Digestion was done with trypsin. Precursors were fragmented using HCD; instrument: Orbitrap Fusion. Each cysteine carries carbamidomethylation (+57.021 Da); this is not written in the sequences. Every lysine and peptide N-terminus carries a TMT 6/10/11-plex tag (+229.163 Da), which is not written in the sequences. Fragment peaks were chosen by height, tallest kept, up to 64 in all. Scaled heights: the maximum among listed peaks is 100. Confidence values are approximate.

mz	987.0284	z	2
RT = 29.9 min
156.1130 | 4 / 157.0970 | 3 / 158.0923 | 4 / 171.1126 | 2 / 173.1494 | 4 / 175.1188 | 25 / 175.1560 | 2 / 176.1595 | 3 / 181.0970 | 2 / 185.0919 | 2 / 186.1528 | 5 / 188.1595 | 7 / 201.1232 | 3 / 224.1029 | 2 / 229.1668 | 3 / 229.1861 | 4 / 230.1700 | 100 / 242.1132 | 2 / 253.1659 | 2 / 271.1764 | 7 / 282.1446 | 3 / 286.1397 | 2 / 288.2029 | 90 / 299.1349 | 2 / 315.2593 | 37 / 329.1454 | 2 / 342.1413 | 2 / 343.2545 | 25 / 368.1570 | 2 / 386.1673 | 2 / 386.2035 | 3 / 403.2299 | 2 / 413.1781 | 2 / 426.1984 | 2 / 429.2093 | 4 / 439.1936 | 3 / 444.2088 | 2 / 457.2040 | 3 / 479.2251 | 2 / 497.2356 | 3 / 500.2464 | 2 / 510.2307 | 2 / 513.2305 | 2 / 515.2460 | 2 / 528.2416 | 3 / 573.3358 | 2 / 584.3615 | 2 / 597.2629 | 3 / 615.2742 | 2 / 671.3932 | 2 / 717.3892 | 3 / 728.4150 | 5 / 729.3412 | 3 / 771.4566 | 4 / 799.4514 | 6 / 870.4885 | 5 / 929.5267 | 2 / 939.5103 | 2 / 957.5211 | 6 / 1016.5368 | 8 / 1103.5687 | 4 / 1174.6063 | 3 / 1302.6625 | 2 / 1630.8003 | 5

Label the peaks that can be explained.
175.12 [y1], 288.20 [y2], 403.23 [y3], 573.34 [y5], 717.39 [y7], 1016.54 [y10], 1103.57 [y11], 1174.61 [y12], 1302.66 [y14], 1630.80 [y18], 343.25 [b1], 584.36 [b4], 671.39 [b5], 728.42 [b6], 799.45 [b7], 870.49 [b8], 957.52 [b9], 158.09 [y1-17], 271.18 [y2-17], 386.20 [y3-17], 939.51 [b9-18], 315.26 [a1], 771.46 [a7], 929.53 [a9], 157.10 [int(PS-28)], 171.11 [int(AV)], 185.09 [int(PS)], 224.10 [int(PSG-18)], 242.11 [int(PSG)], 286.14 [int(SPT)], 329.15 [int(PSGS)], 386.17 [int(PSGSG)], 444.21 [int(PTTGS)], 457.20 [int(PSGSGA)], 515.25 [int(PTTGSA)], 230.17 [tag ion]

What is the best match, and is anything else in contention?
1. LPSGSGAASPTTGSAVDIR	99%

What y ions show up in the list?
y1, y2, y3, y5, y7, y10, y11, y12, y14 and y18.